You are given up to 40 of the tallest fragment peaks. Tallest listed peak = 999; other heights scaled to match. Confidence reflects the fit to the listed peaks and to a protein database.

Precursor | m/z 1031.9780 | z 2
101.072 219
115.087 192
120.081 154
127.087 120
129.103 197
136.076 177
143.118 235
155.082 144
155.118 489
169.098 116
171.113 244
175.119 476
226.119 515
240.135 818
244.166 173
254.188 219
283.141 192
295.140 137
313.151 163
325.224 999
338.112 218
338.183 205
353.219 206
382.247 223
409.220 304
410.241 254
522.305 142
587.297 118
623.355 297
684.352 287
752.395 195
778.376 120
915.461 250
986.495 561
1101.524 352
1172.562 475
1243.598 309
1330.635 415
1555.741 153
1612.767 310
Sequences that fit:
* AVS[Phospho]IGPQSAADAYETLAYR	99%
Modifications: phosphorylation on S3
Calculated monoisotopic mass: 2061.9409 Da
Explained intensity: 72%
Cleavages seen: 16 of 18
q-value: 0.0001
From protein: Sphingosine-1-phosphate phosphohydrolase (NCU03504, Q1K4N4)
Position in protein: 407-425
Neutral mass: 2061.941 Da
Stretches of unproven order: A1-V2, P6-Q7
Fragment annotation: 101.072: imm(Q); 127.087: GP-CO internal; 136.076: imm(Y); 143.118: a2; 155.082: GP internal; 171.113: b2; 175.119: y1; 226.119: PQ internal; 240.135: b3-H3PO4; 283.141: GPQ internal; 295.140: PQS-H2O internal; 313.151: PQS internal; 338.112: b3; 338.183: y2; 353.219: b4-H3PO4; 409.220: y3; 410.241: b5-H3PO4; 522.305: y4; 623.355: y5; 752.395: y6; 778.376: y14++; 915.461: y7; 986.495: y8; 1101.524: y9; 1172.562: y10; 1243.598: y11; 1330.635: y12; 1555.741: y14; 1612.767: y15

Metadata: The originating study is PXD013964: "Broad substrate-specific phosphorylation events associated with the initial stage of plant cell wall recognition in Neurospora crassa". The sample was prepared from Neurospora crassa. Digestion: trypsin. MS/MS acquired on Q Exactive.